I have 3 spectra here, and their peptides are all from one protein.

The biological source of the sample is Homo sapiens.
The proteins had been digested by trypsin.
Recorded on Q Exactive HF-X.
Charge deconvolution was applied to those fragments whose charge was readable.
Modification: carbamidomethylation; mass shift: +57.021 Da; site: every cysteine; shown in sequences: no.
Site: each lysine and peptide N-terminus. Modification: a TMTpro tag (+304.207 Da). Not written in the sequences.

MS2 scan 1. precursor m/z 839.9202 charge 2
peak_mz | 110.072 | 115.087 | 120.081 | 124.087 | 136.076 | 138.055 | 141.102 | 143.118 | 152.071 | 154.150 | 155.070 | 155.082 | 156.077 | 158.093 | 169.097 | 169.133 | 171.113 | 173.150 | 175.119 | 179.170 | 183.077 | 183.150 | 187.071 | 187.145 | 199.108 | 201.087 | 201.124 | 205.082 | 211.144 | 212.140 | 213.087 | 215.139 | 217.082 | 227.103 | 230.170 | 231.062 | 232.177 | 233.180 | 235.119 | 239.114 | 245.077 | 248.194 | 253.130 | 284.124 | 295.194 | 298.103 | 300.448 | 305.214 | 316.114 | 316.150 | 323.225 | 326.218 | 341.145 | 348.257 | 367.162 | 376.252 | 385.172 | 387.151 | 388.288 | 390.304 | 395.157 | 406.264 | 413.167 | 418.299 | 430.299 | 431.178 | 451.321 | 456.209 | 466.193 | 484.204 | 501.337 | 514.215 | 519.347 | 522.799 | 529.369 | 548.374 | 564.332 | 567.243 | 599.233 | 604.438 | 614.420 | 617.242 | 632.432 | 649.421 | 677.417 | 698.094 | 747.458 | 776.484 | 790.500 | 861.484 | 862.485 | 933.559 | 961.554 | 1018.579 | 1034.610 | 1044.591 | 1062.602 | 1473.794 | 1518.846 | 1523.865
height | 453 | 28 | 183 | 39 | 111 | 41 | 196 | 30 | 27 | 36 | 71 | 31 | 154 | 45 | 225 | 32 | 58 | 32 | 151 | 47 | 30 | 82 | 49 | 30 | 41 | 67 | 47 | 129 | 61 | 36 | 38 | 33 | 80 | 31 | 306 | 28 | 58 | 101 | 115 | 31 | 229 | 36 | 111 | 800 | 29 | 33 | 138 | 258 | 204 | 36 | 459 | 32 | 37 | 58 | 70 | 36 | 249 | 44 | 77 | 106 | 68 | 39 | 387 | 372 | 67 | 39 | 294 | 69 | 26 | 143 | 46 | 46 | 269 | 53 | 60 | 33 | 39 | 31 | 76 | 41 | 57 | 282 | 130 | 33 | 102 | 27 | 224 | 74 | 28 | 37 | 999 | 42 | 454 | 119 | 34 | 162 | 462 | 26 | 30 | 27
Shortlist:
1. LTIDDVTPADEAD (99%)
Labelled peaks: 187.071 is y2-H2O | 205.082 is y2 | 284.124 is int PAD | 305.214 is whole tag | 316.114 is y3-H2O | 316.150 is int DVT | 385.172 is int TPAD | 387.151 is int ADEA | 390.304 is a1 | 413.167 is int PADE | 418.299 is b1 | 431.178 is int DDVT | 484.204 is int PADEA | 501.337 is b2-H2O | 519.347 is b2 | 599.233 is y6-H2O | 604.438 is a3 | 614.420 is b3-H2O | 617.242 is y6 | 632.432 is b3 | 747.458 is b4 | 862.485 is b5 | 933.559 is a6 | 961.554 is b6 | 1034.610 is a7 | 1044.591 is b7-H2O | 1062.602 is b7

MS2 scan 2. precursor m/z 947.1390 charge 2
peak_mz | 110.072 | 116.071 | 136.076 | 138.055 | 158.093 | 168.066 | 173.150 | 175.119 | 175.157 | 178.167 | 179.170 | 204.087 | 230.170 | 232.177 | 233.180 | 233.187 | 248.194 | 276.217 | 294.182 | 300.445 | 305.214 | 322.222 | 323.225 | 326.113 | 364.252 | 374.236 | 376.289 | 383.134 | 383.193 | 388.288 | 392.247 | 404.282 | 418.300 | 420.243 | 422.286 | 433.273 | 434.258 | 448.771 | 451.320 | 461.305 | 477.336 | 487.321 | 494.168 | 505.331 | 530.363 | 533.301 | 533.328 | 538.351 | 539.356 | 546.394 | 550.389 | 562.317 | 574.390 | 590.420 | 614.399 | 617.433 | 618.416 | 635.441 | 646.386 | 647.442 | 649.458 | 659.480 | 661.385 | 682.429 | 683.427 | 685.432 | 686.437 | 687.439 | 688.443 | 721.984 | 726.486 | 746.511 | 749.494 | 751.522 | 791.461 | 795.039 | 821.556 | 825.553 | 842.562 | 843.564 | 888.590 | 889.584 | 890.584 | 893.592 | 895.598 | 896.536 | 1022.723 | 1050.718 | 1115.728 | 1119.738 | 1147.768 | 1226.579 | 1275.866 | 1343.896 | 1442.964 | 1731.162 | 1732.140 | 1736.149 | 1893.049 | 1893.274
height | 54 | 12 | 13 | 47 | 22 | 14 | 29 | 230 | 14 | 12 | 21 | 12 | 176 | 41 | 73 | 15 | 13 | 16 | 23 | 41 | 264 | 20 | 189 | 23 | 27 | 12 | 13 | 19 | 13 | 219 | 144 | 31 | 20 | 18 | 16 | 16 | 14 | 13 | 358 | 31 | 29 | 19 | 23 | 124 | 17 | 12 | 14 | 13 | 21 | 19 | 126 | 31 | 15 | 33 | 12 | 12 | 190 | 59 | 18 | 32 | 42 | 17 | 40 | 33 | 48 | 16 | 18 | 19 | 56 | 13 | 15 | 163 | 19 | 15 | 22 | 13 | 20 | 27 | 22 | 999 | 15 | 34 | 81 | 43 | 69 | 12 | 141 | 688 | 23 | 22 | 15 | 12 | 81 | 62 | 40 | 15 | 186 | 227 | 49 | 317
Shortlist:
1. SLLKPPVVK (99%)
Labelled peaks: 294.182 is int PPV | 305.214 is whole tag | 364.252 is a1 | 392.247 is b1 | 422.286 is y5²⁺ | 451.320 is y1 | 477.336 is a2 | 487.321 is b2-H2O | 505.331 is b2 | 530.363 is int KP | 546.394 is int LK | 550.389 is y2 | 574.390 is b5²⁺ | 590.420 is a3 | 614.399 is b6-NH3²⁺ | 618.416 is b3 | 649.458 is y3 | 659.480 is int LLK | 721.984 is b8²⁺ | 726.486 is int KPPV | 746.511 is y4 | 751.522 is y8²⁺ | 843.564 is y5 | 1022.723 is a4 | 1050.718 is b4 | 1147.768 is b5 | 1275.866 is y6 | 1343.896 is b7 | 1442.964 is b8 | 1893.274 is parent

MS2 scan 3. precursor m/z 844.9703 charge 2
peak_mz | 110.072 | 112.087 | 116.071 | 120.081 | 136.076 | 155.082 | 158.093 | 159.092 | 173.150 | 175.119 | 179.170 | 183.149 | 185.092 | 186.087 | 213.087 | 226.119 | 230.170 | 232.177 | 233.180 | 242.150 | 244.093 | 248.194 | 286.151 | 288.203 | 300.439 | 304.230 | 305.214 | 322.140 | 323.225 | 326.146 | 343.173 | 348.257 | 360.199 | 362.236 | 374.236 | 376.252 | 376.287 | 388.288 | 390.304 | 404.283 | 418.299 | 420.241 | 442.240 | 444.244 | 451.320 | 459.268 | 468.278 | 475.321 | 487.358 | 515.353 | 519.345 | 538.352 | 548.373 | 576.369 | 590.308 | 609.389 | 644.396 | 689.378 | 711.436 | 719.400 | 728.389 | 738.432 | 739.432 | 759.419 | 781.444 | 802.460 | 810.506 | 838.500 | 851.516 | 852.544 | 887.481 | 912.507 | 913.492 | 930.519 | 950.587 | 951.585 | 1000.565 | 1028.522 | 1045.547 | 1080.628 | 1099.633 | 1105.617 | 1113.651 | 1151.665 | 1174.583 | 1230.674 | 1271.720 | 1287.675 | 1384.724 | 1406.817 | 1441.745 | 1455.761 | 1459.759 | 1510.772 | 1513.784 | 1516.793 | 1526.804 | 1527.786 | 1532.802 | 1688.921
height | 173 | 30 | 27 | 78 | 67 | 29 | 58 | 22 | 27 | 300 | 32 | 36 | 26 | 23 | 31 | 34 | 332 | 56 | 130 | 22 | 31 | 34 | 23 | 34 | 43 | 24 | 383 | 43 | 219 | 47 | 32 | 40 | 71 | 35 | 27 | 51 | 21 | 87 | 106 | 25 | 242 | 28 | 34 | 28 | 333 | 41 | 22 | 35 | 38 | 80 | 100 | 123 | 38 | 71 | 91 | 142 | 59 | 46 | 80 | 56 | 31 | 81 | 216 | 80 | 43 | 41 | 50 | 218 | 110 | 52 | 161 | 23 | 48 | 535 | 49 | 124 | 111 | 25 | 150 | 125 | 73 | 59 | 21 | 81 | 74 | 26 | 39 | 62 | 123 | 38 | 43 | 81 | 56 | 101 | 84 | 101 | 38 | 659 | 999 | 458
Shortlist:
1. PLEDQLVMVGQR (99%)
Labelled peaks: 112.087 is immonium R-NH3 | 158.093 is y1-NH3 | 175.119 is y1 | 286.151 is y2-NH3 | 305.214 is whole tag | 343.173 is y3-NH3 | 360.199 is y3 | 442.240 is y4-NH3 | 459.268 is y4 | 487.358 is a2 | 515.353 is b2 | 590.308 is y5 | 644.396 is b3 | 689.378 is y6 | 759.419 is b4 | 802.460 is y7 | 887.481 is b5 | 913.492 is y8-NH3 | 930.519 is y8 | 1000.565 is b6 | 1028.522 is y9-NH3 | 1045.547 is y9 | 1099.633 is b7 | 1174.583 is y10 | 1230.674 is b8 | 1287.675 is y11

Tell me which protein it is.
Myosin-binding protein C, cardiac-type (MYBPC3, Q14896).

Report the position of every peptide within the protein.
SLLKPPVVK (182-190), PLEDQLVMVGQR (459-470), LTIDDVTPADEAD (601-613).

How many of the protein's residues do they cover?
Of the 1274 residues in the protein, the peptides cover 34, or 3%.